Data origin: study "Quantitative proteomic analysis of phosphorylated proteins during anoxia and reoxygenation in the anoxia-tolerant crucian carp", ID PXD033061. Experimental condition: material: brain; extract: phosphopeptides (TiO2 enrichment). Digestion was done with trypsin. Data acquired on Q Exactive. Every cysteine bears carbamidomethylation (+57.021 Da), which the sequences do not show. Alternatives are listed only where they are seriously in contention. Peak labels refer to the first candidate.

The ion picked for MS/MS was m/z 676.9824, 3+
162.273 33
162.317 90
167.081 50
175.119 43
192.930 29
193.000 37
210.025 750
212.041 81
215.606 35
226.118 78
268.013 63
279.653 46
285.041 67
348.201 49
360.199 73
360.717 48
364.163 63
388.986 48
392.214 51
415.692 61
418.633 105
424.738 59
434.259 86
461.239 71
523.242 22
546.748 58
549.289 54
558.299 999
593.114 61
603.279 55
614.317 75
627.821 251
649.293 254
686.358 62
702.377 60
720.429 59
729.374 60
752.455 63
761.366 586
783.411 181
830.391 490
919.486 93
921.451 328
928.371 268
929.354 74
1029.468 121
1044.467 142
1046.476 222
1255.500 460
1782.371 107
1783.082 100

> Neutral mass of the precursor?
2027.925 Da [(m/z − 1.00728) × 3].

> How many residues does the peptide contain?
Residues: 18.

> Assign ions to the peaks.
558.299 = y5; 783.411 = y7; 360.199 = y3; 686.358 = y6; 424.738 = b8^2; 348.201 = b3; 279.653 = y5^2; 175.119 = y1

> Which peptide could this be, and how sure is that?
PLHLTGTQACS(+79.97)PQPTGQR
Estimated probability: 98%

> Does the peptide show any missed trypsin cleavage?
There are none.

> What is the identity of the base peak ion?
That's y5 at m/z 558.299, in other words the last 5 residues (PTGQR), charge 1+.